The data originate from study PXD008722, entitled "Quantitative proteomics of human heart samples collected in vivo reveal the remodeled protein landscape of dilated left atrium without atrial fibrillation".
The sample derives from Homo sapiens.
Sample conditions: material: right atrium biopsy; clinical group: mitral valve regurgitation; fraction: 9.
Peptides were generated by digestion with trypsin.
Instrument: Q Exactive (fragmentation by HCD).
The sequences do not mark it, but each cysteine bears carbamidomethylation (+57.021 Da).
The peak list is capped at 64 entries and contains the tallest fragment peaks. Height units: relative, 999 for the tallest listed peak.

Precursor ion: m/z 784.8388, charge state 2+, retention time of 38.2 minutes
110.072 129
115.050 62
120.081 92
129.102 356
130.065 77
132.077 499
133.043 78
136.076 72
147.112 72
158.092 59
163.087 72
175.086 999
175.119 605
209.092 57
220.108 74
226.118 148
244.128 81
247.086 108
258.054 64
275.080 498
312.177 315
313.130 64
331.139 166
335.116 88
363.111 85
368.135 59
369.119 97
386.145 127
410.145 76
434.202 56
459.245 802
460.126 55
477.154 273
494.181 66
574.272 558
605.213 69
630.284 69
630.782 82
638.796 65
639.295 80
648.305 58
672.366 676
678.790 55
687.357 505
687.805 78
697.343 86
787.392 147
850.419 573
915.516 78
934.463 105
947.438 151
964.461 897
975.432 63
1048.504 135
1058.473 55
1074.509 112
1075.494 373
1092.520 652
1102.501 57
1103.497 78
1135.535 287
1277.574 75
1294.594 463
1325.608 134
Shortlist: {"NCW[Oxidation]QNYLDFHR": "90%"}
Mods: oxidation on W3
Formula: C69H93N21O20S
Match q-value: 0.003
Protein's organism: Homo sapiens
Precursor neutral mass: 1567.663 Da
Fragment matches:
964.461,y7
459.245,y3
1092.520,y8
175.119,y1
850.419,y6
574.272,y4
687.357,y5
275.080,b2
1294.594,y9
1075.494,y8-NH3
312.177,y2
477.154,b3
331.139,internal W[Oxidation]Q
947.438,y7-NH3
110.072,H immonium
1074.509,y8-H2O
247.086,a2
120.081,F immonium
335.116,internal CW[Oxidation]-CO
363.111,internal CW[Oxidation]
639.295,y9-H2O++ iso1
133.043,C(cam) immonium
1277.574,y9-NH3
136.076,Y immonium
605.213,b4
638.796,y9-H2O++
258.054,b2-NH3
158.092,y1-NH3
460.126,b3-NH3